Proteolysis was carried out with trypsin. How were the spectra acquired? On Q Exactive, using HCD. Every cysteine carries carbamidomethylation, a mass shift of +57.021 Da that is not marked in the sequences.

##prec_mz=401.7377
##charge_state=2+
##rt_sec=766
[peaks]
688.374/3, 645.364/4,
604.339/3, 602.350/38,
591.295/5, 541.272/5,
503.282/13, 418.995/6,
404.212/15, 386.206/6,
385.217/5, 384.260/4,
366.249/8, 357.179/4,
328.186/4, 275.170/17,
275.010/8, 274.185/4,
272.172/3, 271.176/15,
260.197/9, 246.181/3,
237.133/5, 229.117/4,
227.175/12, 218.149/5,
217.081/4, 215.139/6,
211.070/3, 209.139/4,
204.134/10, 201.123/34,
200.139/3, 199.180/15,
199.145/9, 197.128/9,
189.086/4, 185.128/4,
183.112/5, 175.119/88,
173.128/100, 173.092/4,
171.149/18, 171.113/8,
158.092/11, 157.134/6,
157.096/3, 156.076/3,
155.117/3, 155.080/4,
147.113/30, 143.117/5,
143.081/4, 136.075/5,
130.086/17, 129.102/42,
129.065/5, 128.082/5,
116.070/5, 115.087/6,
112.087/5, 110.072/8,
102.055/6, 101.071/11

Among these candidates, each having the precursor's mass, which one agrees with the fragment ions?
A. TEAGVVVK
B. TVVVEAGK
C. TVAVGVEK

B fits best. In terms of matched b and y ions, the counts are 2 for A, 7 for B and 3 for C.

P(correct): 99%
Peak assignments: y_1 at 147.113, y_2 at 204.134, y_3 at 275.170, y_4 at 404.212, y_5 at 503.282, y_6 at 602.350, b_2 at 201.123, y_1-H2O at 129.102, y_1-NH3 at 130.086, y_4-H2O at 386.206, b_2-H2O at 183.112, a_2 at 173.128, internal VVE at 328.186, internal VEAG at 357.179, imm. E at 102.055